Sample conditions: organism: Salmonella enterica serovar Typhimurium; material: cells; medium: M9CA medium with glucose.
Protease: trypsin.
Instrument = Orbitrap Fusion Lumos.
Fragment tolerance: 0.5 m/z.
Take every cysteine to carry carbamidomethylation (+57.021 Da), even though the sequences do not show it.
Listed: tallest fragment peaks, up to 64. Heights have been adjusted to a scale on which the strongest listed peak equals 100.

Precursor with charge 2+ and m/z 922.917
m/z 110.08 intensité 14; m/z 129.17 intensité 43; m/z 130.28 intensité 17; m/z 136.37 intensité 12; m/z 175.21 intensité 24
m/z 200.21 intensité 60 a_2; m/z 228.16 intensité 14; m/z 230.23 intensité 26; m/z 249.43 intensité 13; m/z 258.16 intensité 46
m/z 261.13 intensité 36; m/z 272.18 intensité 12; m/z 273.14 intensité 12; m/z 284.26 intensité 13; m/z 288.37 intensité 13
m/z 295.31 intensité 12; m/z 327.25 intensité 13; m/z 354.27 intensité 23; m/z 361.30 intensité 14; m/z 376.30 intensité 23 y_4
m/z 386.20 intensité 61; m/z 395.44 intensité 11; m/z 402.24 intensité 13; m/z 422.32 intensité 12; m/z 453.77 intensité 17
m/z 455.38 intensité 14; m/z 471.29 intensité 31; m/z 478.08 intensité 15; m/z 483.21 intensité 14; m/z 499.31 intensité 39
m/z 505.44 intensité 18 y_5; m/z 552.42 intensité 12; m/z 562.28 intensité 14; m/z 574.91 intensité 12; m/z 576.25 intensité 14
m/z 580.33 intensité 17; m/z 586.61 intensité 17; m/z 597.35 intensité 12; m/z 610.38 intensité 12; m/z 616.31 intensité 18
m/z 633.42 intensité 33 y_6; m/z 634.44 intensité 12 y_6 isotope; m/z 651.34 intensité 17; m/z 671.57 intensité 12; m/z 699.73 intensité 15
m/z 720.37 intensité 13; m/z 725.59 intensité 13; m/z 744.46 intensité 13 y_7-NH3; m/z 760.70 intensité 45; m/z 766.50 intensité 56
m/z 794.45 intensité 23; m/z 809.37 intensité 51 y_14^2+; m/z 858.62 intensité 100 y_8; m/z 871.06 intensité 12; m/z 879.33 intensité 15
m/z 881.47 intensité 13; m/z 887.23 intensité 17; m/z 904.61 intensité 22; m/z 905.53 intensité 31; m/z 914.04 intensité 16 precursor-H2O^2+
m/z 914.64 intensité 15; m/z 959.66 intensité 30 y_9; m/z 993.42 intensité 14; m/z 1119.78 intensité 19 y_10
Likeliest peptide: NIPCQLCTPQQEN(deam)GGK, probability 99%
Modified residues: deamidation on N13; Elemental formula: C74H121N23O28S2; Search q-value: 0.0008